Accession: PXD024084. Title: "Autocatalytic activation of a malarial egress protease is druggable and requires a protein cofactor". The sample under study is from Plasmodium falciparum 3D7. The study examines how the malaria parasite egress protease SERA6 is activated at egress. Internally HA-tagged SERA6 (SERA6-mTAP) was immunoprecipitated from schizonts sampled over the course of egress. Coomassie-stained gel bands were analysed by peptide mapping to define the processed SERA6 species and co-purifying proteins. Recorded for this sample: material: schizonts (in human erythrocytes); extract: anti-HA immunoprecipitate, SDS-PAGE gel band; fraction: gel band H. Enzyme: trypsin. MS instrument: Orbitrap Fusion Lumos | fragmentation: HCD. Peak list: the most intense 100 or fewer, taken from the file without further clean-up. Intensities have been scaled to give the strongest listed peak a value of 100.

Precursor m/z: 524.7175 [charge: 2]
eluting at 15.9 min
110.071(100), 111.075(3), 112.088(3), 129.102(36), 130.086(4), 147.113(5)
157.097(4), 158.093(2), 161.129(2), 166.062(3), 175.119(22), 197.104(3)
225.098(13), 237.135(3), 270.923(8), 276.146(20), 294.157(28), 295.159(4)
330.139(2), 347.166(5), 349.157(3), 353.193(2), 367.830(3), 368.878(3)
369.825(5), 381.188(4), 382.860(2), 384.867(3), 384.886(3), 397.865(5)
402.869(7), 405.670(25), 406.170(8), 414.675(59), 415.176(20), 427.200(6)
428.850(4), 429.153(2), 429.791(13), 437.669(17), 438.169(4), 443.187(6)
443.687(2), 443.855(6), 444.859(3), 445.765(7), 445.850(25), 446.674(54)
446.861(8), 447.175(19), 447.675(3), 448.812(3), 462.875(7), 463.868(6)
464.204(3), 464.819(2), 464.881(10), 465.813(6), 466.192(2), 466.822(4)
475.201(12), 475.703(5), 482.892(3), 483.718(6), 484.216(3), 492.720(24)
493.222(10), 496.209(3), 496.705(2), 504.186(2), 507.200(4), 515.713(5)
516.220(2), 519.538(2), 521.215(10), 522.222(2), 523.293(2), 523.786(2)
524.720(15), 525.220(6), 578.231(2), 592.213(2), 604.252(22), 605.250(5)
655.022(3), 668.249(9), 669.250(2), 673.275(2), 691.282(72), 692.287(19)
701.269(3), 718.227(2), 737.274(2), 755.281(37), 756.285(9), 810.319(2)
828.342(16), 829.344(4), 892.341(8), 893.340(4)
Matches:
#1 GVHSM[Oxidation]C[Propionamide]GDR (0.90)
PTMs: oxidation on M5 and propionamide on C6; Calculated mass: 1047.4226 Da; Intensity explained: 70%; Bonds covered: 7 of 8; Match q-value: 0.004; From protein: Serine-repeat antigen protein 6 (SERA6, Q9TY96); Residues: 798-806; Protein's organism: Plasmodium falciparum; Neutral mass: 1047.420 Da; Stretches of unproven order: G7-D8
Annotation:
m/z 110.07: imm(H)
m/z 111.08: imm(H) isotope
m/z 112.09: imm(R-NH3)
m/z 129.10: a2
m/z 157.10: b2
m/z 158.09: y1-NH3
m/z 175.12: y1
m/z 197.10: int(HS-CO)
m/z 225.10: int(HS)
m/z 237.14: int(VH)
m/z 276.15: b3-H2O
m/z 294.16: b3
m/z 295.16: b3 isotope
m/z 330.14: y3-NH3
m/z 347.17: y3
m/z 353.19: a4
m/z 381.19: b4
m/z 414.68: y7-CH4SO++
m/z 415.18: y7-CH4SO++ isotope
m/z 446.67: y7++
m/z 447.18: y7++ isotope
m/z 447.68: y7++ 2nd isotope
m/z 492.72: p-CH4SO++
m/z 493.22: p-CH4SO++ isotope
m/z 496.21: y8++
m/z 504.19: y4-NH3
m/z 515.71: p-H2O++
m/z 521.22: y4
m/z 522.22: y4 isotope
m/z 524.72: p++
m/z 525.22: p++ isotope
m/z 604.25: y5-CH4SO
m/z 605.25: y5-CH4SO isotope
m/z 668.25: y5
m/z 669.25: y5 isotope
m/z 691.28: y6-CH4SO
m/z 692.29: y6-CH4SO isotope
m/z 737.27: y6-H2O
m/z 755.28: y6
m/z 756.29: y6 isotope
m/z 810.32: b8-CH4SO
m/z 828.34: y7-CH4SO
m/z 829.34: y7-CH4SO isotope
m/z 892.34: y7
m/z 893.34: y7 isotope